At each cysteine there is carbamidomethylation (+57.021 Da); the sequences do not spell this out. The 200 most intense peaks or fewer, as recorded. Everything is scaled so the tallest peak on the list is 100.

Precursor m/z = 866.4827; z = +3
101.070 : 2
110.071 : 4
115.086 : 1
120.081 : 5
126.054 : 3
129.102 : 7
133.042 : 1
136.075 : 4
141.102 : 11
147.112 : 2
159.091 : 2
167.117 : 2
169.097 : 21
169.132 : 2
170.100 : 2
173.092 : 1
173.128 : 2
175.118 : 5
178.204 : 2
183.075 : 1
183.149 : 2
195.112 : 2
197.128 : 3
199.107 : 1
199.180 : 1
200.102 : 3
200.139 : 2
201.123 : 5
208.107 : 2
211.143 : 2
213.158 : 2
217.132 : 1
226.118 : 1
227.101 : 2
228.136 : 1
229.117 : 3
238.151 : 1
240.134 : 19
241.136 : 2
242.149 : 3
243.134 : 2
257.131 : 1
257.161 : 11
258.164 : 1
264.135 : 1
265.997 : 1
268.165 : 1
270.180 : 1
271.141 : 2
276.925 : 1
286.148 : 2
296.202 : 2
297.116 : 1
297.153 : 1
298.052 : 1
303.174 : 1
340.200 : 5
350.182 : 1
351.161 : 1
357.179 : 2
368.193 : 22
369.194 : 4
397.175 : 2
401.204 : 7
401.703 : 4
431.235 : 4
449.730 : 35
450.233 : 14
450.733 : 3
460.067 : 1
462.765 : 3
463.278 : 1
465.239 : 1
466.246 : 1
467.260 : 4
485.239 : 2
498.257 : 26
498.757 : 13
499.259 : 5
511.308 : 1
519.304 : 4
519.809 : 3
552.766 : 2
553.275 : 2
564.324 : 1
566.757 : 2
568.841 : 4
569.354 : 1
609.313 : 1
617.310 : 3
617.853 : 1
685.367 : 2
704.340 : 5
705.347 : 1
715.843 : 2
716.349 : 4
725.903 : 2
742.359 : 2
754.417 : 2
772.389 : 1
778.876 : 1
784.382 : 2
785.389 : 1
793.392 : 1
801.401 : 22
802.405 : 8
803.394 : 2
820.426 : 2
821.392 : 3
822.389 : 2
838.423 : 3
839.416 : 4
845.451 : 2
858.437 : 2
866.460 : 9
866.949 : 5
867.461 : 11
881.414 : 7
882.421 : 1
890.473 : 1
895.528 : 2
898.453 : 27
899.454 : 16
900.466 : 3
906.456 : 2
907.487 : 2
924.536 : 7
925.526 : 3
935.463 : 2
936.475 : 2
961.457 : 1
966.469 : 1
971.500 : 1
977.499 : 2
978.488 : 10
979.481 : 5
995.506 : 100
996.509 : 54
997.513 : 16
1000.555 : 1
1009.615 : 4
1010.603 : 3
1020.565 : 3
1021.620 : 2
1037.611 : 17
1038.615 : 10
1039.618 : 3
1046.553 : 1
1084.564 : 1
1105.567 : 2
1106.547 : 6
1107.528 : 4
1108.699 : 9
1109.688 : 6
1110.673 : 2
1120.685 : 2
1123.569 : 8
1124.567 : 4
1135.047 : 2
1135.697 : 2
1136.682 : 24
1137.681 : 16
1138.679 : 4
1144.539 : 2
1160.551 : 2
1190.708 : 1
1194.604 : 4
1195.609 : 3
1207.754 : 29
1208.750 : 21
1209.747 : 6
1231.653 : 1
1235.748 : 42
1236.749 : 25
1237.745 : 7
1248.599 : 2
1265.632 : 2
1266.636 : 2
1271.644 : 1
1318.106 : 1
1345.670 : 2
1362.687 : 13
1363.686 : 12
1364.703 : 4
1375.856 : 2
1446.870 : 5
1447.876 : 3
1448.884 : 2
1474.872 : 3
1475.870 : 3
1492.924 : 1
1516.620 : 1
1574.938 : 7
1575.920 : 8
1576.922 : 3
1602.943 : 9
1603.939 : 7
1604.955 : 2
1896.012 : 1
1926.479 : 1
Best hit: DLQQLRLGLVVPAAQPPPSWQQR 99%
Elemental formula: C117H189N35O32; Mass error: +1.0 ppm; Matched intensity: 77%; Neutral mass: 2596.426 Da
Annotated peaks:
  101.070 Q immonium
  141.102 internal-PA-CO
  159.091 W immonium
  167.117 internal-PP-CO
  169.097 internal-PA
  169.132 internal-VP-CO
  170.100 internal-PA isotope
  175.118 y1
  195.112 internal-PP
  197.128 internal-VP
  200.102 internal-AQ
  201.123 a2
  213.158 internal-LV
  226.118 internal-QP
  229.117 b2
  240.134 internal-PAA
  241.136 internal-PAA isotope
  242.149 internal-LQ
  268.165 internal-VPA
  270.180 internal-GLV
  271.141 internal-AAQ
  286.148 y2-NH3
  303.174 y2
  357.179 b3
  368.193 internal-PAAQ
  369.194 internal-PAAQ isotope
  401.204 y6 2+
  401.703 y6 2+ isotope
  431.235 y3
  449.730 y7 2+
  450.233 y7 2+ isotope
  450.733 y7 2+ 2nd isotope
  462.765 b8 2+
  485.239 b4
  498.257 y8 2+
  498.757 y8 2+ isotope
  499.259 y8 2+ 2nd isotope
  519.304 b9 2+
  519.809 b9 2+ isotope
  553.275 y9-H2O 2+
  568.841 b10 2+
  617.310 y4
  704.340 y5
  705.347 y5 isotope
  754.417 b6
  772.389 y14-NH3 2+
  784.382 y6-NH3
  785.389 y6-NH3 isotope
  801.401 y6
  802.405 y6 isotope
  881.414 y7-NH3
  882.421 y7-NH3 isotope
  898.453 y7
  899.454 y7 isotope
  907.487 b8-NH3
  924.536 b8
  977.499 y8-H2O
  978.488 y8-NH3
  995.506 y8
  996.509 y8 isotope
  997.513 y8 2nd isotope
  1000.555 y18 2+
  1009.615 a9
  1020.565 b9-NH3
  1037.611 b9
  1038.615 b9 isotope
  1039.618 b9 2nd isotope
  1105.567 y9-H2O
  1106.547 y9-NH3
  1123.569 y9
  1124.567 y9 isotope
  1136.682 b10
  1137.681 b10 isotope
  1138.679 b10 2nd isotope
  1194.604 y10
  1195.609 y10 isotope
  1207.754 a11
  1208.750 a11 isotope
  1209.747 a11 2nd isotope
  1235.748 b11
  1236.749 b11 isotope
  1237.745 b11 2nd isotope
  1248.599 y11-NH3
  1265.632 y11
  1266.636 y11 isotope
  1345.670 y12-NH3
  1362.687 y12
  1363.686 y12 isotope
  1446.870 a14
  1447.876 a14 isotope
  1448.884 a14 2nd isotope
  1474.872 b14
  1475.870 b14 isotope
  1574.938 a15
  1602.943 b15
  1603.939 b15 isotope
  1604.955 b15 2nd isotope

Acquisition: Sample details: run type: standard. The data were collected using HCD fragmentation. No biological sample was used; the peptides were synthesised.